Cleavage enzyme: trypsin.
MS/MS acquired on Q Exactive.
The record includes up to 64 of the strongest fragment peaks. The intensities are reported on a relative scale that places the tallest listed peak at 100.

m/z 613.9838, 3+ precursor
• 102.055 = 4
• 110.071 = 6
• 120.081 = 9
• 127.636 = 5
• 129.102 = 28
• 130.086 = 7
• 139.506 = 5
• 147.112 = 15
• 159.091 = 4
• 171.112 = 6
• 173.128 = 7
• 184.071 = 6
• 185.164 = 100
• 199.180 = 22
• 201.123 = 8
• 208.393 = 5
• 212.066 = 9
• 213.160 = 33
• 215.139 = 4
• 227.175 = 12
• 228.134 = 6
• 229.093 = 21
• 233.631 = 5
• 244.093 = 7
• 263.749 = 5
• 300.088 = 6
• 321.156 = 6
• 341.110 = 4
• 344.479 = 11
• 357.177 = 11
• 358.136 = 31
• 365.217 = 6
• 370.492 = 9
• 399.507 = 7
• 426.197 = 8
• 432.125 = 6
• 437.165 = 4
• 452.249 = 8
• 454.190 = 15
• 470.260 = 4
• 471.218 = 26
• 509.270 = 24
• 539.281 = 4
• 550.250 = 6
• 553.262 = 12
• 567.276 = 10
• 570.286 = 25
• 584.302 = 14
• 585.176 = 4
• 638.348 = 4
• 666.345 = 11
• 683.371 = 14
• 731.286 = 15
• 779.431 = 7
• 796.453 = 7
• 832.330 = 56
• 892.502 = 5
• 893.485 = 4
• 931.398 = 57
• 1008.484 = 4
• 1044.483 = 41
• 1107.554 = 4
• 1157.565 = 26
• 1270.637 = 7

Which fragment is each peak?
- 147.112: y1 +K
- 365.217: y3 +AF
- 452.249: y4 +S
- 509.270: y5 +G
- 731.286: y6 +C[+119.0041]
- 832.330: y7 +T
- 931.398: y8 +V
- 1044.483: y9 +L
- 1157.565: y10 +I
- 213.160: b2 +VL
- 570.286: b5 +NNE
- 683.371: b6 +I
- 796.453: b7 +I
- 129.102: y1-H2O
- 130.086: y1-NH3
- 553.262: b5-NH3
- 666.345: b6-NH3
- 779.431: b7-NH3
- 185.164: a2
- 173.128: internal VT-CO
- 199.180: internal II-CO
- 201.123: internal VT
- 227.175: internal II
- 228.134: internal LN
- 229.093: internal NN
- 244.093: internal NE
- 357.177: internal NEI
- 358.136: internal NNE
- 470.260: internal NEII
- 471.218: internal LNNE
- 102.055: imm(E)
- 120.081: imm(F)

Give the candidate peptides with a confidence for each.
  VLNNEIILVTC[+119.0041]GSAFK (prob. 90%)